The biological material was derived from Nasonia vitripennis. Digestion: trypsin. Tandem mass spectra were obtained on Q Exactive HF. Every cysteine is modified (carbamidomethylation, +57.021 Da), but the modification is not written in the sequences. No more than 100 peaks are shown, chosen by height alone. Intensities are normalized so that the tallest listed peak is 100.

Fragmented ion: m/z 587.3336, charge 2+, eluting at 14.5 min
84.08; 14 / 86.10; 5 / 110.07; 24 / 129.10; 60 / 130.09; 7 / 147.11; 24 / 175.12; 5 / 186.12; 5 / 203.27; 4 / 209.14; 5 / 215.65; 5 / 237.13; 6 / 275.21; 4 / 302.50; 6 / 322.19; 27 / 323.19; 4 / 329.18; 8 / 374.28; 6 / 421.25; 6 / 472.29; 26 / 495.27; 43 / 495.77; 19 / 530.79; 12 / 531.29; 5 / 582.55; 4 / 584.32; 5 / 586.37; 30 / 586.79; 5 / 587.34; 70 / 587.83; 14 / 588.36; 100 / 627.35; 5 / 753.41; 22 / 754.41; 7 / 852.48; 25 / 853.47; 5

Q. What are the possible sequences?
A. LAHVYSEVKK
Est. probability: 99%

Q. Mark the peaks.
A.
  84.08 imm(K-17)
  86.10 imm(L/I)
  110.07 imm(H)
  129.10 y(1)-18
  130.09 y(1)-17
  147.11 y(1)
  209.14 internal-HV-28
  237.13 internal-HV
  275.21 y(2)
  322.19 b(3)
  323.19 b(3) isotope
  374.28 y(3)
  421.25 b(4)
  495.27 y(8)(2+)
  495.77 y(8)(2+) isotope
  530.79 y(9)(2+)
  531.29 y(9)(2+) isotope
  584.32 b(5)
  753.41 y(6)
  754.41 y(6) isotope
  852.48 y(7)